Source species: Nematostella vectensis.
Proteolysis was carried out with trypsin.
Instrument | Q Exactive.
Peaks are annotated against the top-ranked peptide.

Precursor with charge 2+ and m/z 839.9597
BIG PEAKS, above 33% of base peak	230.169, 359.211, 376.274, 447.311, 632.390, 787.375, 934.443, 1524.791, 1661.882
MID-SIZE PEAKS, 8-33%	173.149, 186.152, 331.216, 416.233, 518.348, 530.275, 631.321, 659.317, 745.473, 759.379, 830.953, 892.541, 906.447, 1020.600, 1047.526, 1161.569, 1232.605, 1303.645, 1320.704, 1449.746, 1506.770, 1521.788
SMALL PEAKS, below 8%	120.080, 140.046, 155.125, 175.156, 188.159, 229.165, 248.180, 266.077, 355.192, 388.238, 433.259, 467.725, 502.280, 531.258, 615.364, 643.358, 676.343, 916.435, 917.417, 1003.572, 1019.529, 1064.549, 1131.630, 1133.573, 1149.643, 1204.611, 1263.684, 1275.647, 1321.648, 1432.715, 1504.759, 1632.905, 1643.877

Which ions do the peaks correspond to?
120.080 = imm(F) | 230.169 = tag ion | 331.216 = a1 | 359.211 = b1 | 376.274 = y1 | 388.238 = a2 | 416.233 = b2 | 447.311 = y2 | 502.280 = a3 | 518.348 = y3 | 530.275 = b3 | 615.364 = y4-NH3 | 631.321 = a4 | 632.390 = y4 | 659.317 = b4 | 745.473 = y5 | 759.379 = a5 | 787.375 = b5 | 830.953 = p-H2O²⁺ | 892.541 = y6 | 906.447 = a6 | 916.435 = b6-H2O | 917.417 = b6-NH3 | 934.443 = b6 | 1003.572 = y7-NH3 | 1019.529 = a7 | 1020.600 = y7 | 1047.526 = b7 | 1131.630 = y8-H2O | 1133.573 = a8 | 1149.643 = y8 | 1161.569 = b8 | 1204.611 = a9 | 1232.605 = b9 | 1263.684 = y9 | 1275.647 = a10 | 1303.645 = b10 | 1320.704 = y10

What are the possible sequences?
[+229.1629]-EGNEQFINAAK[+229.1629]
Estimated confidence: almost certain, 99%

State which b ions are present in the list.
b1, b2, b3, b4, b5, b6, b7, b8, b9 and b10.

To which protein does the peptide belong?
Trypsin (P00761, Sus scrofa), residues 67 to 77.

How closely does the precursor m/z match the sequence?
Expected m/z 839.9619; deviation -2.6 ppm.